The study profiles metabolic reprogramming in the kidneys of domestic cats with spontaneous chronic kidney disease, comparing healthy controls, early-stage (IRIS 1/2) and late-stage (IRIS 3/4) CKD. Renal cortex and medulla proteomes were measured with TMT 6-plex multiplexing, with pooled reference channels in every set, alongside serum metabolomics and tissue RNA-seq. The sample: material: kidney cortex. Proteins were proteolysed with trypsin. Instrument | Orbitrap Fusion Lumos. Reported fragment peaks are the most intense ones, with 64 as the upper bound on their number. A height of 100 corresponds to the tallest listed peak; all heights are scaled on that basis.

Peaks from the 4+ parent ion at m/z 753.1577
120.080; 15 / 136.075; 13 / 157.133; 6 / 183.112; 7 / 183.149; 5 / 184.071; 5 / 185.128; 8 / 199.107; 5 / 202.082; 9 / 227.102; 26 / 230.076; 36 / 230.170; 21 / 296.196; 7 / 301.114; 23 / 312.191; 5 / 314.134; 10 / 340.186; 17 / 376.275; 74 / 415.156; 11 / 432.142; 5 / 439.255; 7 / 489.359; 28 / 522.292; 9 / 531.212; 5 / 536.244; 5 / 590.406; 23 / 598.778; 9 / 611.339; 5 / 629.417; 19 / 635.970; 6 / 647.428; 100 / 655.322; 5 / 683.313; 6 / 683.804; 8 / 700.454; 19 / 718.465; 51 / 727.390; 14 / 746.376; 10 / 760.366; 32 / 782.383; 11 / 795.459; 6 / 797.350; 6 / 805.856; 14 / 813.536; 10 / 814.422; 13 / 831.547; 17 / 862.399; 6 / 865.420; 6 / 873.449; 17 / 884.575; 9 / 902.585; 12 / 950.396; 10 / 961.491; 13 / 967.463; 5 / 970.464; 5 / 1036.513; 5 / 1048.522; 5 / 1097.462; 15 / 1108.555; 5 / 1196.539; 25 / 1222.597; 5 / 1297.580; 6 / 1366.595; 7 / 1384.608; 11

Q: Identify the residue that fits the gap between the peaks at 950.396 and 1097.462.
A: The separation is 147.066, consistent with phenylalanine (F) at residue mass 147.068.

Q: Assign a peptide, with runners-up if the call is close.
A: NDANPETHAFVTSPEIVTALAIAGTLK[+229.1629] (0.99)

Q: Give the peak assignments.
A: y(4) at 647.43 | y(1) at 376.28 | y(5) at 718.47 | b(2) at 230.08 | y(2) at 489.36 | int. PE at 227.10 | b(11) at 1196.54 | b(3) at 301.11 | y(3) at 590.41 | cleaved tag at 230.17 | y(12)^2+ at 700.45 | y(4)-H2O at 629.42 | y(6) at 831.55 | int. PEI at 340.19 | b(10) at 1097.46 | Imm-F at 120.08 | b(15)^2+ at 805.86 | y(7) at 902.59 | b(13) at 1384.61 | b(4) at 415.16 | int. SPE at 314.13 | y(6)-H2O at 813.54 | b(9) at 950.40 | y(7)-H2O at 884.58 | a(2) at 202.08 | int. AL at 185.13 | b(13)-H2O^2+ at 683.80 | int. PEIV at 439.26 | b(13)-H2O at 1366.60 | b(15)-NH3^2+ at 797.35 | int. AL-CO at 157.13 | int. PETHAF at 683.31 | b(12) at 1297.58 | b(16)^2+ at 862.40 | int. PE-CO at 199.11 | int. PEIVTA at 611.34 | int. PETHA at 536.24

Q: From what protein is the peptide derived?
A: Aconitate hydratase, mitochondrial (ACO2, A0ABI8ADN6), residues 487 to 513.

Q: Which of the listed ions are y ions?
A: y1, y2, y3, y4, y5, y6, y7 and y12.

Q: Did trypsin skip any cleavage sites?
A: No site was missed.